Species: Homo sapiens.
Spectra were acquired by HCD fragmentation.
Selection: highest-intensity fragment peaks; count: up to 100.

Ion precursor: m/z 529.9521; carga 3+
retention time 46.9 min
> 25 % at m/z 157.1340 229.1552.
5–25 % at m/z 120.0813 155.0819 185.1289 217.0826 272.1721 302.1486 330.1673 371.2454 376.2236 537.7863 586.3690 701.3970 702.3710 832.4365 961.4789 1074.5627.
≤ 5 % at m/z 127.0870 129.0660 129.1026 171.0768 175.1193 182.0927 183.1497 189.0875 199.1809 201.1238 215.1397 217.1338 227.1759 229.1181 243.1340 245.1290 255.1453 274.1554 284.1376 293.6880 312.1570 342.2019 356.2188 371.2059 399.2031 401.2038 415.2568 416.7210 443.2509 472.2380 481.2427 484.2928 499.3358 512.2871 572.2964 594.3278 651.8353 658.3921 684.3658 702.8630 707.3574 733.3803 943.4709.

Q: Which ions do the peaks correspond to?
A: y2 at 215.1397, y3 at 371.2454, y4 at 499.3358, y5 at 586.3690, y5++ at 293.6880, y6 at 701.3970, y7 at 832.4365, y7++ at 416.7210, y8 at 961.4789, y8++ at 481.2427, y9 at 1074.5627, y9++ at 537.7863, y10++ at 594.3278, y11++ at 651.8353, y12++ at 702.3710, b2 at 185.1289, b4 at 401.2038, y6-NH3 at 684.3658, y8-H2O at 943.4709, y8-H2O++ at 472.2380, a2 at 157.1340, int. TD-CO at 189.0875, int. II-CO at 199.1809, int. DI-CO at 201.1238, int. TD at 217.0826, int. II at 227.1759, int. DI at 229.1181, int. IE at 243.1340, int. ITD-H2O at 312.1570, int. ITD at 330.1673, int. DII at 342.2019, int. IIE at 356.2188, int. ITDI at 443.2509

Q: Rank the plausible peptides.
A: AITDIIEMDSKRVP
Assignment confidence: 0.99

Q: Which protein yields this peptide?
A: Rab5 GDP/GTP exchange factor (RABGEF1, Q9UJ41), residues 271 to 284.

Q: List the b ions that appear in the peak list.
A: b2 and b4.

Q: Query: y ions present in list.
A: y2, y3, y4, y5, y6, y7, y8, y9, y10, y11 and y12.